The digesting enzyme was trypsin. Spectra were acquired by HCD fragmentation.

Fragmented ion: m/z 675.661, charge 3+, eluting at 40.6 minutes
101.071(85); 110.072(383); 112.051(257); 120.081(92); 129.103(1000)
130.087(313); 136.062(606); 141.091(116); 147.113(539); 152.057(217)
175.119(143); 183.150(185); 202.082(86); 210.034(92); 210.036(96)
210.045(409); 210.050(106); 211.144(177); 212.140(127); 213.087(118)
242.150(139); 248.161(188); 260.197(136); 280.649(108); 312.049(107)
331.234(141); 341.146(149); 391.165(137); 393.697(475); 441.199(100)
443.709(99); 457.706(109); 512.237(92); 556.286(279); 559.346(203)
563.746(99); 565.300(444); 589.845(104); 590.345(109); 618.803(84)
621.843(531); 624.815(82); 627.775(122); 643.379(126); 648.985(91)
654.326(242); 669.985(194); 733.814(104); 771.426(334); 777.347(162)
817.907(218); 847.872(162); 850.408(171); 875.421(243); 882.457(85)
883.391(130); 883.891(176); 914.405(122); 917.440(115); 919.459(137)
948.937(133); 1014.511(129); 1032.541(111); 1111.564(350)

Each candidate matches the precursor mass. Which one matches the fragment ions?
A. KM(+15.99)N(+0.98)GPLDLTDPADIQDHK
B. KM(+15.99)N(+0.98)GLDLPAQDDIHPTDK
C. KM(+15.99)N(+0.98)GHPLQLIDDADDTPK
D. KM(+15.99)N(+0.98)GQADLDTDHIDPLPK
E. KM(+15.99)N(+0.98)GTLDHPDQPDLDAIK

E
Matching b and y ions: 5 for A, 6 for B, 5 for C, 5 for D and 21 for E.

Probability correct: 99%
Ions assigned: 101.071 [imm(Q)], 110.072 [imm(H)], 129.103 [y1-H2O], 130.087 [y1-NH3], 147.113 [y1], 212.140 [b2-CH4SO], 260.197 [y2], 331.234 [y3], 341.146 [internal PDQ], 391.165 [b3], 441.199 [internal PDLD], 457.706 [b8²⁺], 512.237 [internal PDLDA], 556.286 [y10²⁺], 559.346 [y5], 563.746 [b10²⁺], 624.815 [y11²⁺], 627.775 [b11²⁺], 654.326 [prec-CH4SO³⁺], 669.985 [prec-NH3³⁺], 733.814 [b13²⁺], 771.426 [y7], 777.347 [b7], 817.907 [y15²⁺], 847.872 [b15²⁺], 850.408 [b8-CH4SO], 875.421 [y16²⁺], 882.457 [y8-NH3], 883.391 [b16²⁺], 883.891 [b16²⁺ isotope], 914.405 [b8], 948.937 [y17²⁺], 1014.511 [y9], 1111.564 [y10]